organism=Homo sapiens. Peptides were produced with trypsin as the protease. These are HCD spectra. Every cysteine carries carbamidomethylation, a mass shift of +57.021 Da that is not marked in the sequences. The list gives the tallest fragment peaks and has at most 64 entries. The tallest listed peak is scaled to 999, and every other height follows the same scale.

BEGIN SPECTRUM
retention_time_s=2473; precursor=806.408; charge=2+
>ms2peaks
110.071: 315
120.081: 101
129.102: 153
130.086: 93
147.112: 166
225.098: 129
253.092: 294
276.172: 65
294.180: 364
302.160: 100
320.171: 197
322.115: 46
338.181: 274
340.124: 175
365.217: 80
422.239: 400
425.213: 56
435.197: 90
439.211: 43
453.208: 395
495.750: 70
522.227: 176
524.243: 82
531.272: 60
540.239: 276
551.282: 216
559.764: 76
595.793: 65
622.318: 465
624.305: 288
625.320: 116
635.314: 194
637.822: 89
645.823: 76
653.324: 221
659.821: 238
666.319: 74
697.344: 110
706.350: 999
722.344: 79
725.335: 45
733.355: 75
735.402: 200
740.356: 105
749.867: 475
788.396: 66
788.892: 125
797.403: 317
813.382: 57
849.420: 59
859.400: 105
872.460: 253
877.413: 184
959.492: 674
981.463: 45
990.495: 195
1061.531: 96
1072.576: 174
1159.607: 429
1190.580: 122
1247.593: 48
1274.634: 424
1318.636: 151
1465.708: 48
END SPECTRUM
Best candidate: LSHN[Deamidated]SISHIAEGAFK
Reliability: firm, 99%
Competing matches: -
PTMs: deamidation on N4
Chemical formula: C71H110N20O23
Calculated mass: 1610.8053 Da
Share of listed intensity explained: 93%
Cleavages seen: 14 of 14
Protein match: Leucine-rich repeats and immunoglobulin-like domains protein 1 (LRIG1, Q96JA1)
Taxon: Homo sapiens
Residues the ladder does not order: none
What each peak is:
147.11 → y1
294.18 → y2
365.22 → y3
422.24 → y4
551.28 → y5
622.32 → y6
735.40 → y7
872.46 → y8
959.49 → y9
1072.58 → y10
1159.61 → y11
1274.63 → y12
637.82 → y12 2+
706.35 → y13 2+
749.87 → y14 2+
338.18 → b3
453.21 → b4
540.24 → b5
653.32 → b6
740.36 → b7
877.41 → b8
439.21 → b8 2+
990.50 → b9
495.75 → b9 2+
1061.53 → b10
531.27 → b10 2+
1190.58 → b11
595.79 → b11 2+
1247.59 → b12
624.31 → b12 2+
1318.64 → b13
659.82 → b13 2+
1465.71 → b14
733.36 → b14 2+
129.10 → y1-H2O
130.09 → y1-NH3
276.17 → y2-H2O
697.34 → y13-H2O 2+
320.17 → b3-H2O
435.20 → b4-H2O
522.23 → b5-H2O
635.31 → b6-H2O
722.34 → b7-H2O
859.40 → b8-H2O
425.21 → a4
849.42 → a8
797.40 → prec-H2O 2+
225.10 → internal SH
253.09 → internal HN[Deamidated]
322.12 → internal SHN[Deamidated]-H2O
340.12 → internal SHN[Deamidated]
110.07 → imm(H)
120.08 → imm(F)